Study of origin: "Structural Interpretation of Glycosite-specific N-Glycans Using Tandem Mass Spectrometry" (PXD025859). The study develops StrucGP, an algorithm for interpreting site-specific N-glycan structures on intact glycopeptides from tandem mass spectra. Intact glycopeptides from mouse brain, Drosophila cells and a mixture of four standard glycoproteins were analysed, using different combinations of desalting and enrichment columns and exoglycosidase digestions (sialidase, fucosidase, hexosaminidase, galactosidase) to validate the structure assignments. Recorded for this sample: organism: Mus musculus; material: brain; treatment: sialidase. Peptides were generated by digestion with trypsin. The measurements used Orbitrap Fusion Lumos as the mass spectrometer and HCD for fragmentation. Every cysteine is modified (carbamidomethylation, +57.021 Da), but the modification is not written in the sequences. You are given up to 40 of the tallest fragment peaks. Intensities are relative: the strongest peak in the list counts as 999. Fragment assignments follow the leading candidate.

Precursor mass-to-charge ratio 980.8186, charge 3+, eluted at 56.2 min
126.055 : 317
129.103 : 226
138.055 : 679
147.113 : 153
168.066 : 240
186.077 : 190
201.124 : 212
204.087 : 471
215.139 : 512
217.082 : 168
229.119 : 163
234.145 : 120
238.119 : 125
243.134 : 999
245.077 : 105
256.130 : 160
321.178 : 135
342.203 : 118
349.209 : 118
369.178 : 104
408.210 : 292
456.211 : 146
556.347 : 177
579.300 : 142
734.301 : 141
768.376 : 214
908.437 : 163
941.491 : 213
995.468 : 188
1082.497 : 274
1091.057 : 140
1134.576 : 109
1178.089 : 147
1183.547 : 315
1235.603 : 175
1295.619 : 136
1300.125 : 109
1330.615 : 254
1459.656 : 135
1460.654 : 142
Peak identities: 243.13 is b2 | 215.14 is a2 | 408.21 is y4 | 129.10 is y1-H2O | 768.38 is y8 | 1235.60 is y26^2 | 256.13 is internal PSA | 147.11 is y1 | 1178.09 is y25^2 | 1091.06 is y23^2 | 321.18 is y3 | 238.12 is internal PSA-H2O | 234.15 is y2 | 342.20 is b3 | 1300.13 is y27^2 | 1134.58 is y24^2
Peptide: IEVQ[Deamidated]DSSGGTTALRPSASTQ[Deamidated]ALSSSVSSSK
Match probability: 85%
Other candidates: -
Formula: C119H202N34O52; Monoisotopic mass: 2939.4207 Da; Mass error: +4.5 ppm; Explained intensity: 42%; Backbone bonds with an ion: 11 of 29; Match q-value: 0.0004; From protein: DNA damage-binding protein 1 (Ddb1, Q3U1J4); Organism: Mus musculus; Residues whose order the peaks leave open: I1-E2, G8-L22, S23-V26